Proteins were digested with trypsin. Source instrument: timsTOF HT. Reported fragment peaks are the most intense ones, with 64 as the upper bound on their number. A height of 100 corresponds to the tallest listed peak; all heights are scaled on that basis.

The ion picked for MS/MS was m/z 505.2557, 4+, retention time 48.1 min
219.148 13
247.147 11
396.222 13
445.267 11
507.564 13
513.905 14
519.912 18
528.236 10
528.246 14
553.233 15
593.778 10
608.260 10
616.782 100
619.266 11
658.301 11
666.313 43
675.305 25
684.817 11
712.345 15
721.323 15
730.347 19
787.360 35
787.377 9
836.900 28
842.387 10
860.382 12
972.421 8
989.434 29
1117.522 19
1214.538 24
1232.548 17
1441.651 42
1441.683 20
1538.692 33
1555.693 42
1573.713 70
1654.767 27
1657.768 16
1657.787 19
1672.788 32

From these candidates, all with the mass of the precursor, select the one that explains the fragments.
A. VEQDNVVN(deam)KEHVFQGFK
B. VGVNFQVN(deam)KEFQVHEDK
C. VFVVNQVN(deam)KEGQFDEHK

Choose C, VFVVNQVN(deam)KEGQFDEHK. Matched b and y ions stand at 0 for A, 1 for B and 14 for C.

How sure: 99%
Fragment matches:
- a2, 219.15
- b2, 247.15
- y4, 528.25
- y10-NH3^2, 608.26
- y10^2, 616.78
- y11^2, 666.31
- y5, 675.31
- y12^2, 730.35
- y13^2, 787.36
- y14^2, 836.90
- y7-H2O, 842.39
- y7, 860.38
- y8-NH3, 972.42
- y8, 989.43
- y9, 1117.52
- y10-H2O, 1214.54
- y10, 1232.55
- y12-H2O, 1441.68
- y13-H2O, 1555.69
- y13, 1573.71
- y14-H2O, 1654.77
- y14, 1672.79